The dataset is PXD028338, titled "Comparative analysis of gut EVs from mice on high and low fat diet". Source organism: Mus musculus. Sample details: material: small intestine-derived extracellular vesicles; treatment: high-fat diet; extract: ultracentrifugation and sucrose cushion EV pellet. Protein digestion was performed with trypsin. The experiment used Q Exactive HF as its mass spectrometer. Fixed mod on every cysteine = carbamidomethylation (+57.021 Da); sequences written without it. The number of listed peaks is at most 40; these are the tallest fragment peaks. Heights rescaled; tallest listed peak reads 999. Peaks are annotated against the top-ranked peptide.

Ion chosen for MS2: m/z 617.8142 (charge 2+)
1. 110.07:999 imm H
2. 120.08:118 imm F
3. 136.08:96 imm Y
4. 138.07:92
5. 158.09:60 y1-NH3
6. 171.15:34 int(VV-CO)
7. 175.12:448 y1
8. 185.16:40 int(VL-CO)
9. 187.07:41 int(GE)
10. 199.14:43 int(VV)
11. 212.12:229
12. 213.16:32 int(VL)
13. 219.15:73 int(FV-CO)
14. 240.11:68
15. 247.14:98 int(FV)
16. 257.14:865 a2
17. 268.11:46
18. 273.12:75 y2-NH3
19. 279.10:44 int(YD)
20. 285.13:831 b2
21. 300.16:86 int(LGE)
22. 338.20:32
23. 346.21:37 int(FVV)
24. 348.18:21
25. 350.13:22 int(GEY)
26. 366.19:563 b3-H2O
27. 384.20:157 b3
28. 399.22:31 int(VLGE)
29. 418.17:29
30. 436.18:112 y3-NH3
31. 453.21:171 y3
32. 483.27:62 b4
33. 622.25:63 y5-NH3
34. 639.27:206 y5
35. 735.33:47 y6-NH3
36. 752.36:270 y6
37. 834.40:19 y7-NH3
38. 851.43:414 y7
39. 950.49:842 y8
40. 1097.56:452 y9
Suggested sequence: HFVVLGEYDR (very high)
Precursor mass error: -0.3 ppm | Organism: Mus musculus